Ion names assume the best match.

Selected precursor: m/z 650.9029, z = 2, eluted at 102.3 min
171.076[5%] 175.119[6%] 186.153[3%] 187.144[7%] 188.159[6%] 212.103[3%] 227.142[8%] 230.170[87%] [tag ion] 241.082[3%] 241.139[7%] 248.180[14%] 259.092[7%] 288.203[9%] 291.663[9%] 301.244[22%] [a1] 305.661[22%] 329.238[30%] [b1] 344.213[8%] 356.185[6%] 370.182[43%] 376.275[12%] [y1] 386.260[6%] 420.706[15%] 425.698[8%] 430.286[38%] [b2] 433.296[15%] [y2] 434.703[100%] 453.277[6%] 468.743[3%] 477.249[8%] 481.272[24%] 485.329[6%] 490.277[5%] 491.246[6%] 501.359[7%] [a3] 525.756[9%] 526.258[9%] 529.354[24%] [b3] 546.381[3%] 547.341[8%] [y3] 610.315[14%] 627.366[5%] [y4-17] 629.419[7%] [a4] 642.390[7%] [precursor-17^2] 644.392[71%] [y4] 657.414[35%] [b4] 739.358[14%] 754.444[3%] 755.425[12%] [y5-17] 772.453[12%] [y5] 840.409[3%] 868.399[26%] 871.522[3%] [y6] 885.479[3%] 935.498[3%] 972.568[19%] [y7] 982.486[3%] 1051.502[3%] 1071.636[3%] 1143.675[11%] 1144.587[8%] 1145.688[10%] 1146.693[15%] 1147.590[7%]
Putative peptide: [+229.1629]-VTVQPNGK[+229.1629]
ID confidence: 99%
Other candidates: n/a
Modified residues: a TMT 6/10/11-plex tag on the N-terminus and a TMT 6/10/11-plex tag on K8
Formula: C52[13C]8H103N13[15N]2O16
Monoisotopic mass: 1299.7916 Da
Cleavages seen: 7 of 7
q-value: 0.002
From protein: ATP-dependent RNA helicase SUPV3L1, mitochondrial (SUPV3L1, Q8IYB8)
Residues: 260-267
Species: Homo sapiens
Measured neutral mass: 1299.791 Da
Residues the ladder does not order: none

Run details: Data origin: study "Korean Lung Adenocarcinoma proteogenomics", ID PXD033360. The sample analysed here came from Homo sapiens. The digestion used trypsin. Instrument: Q Exactive, HCD.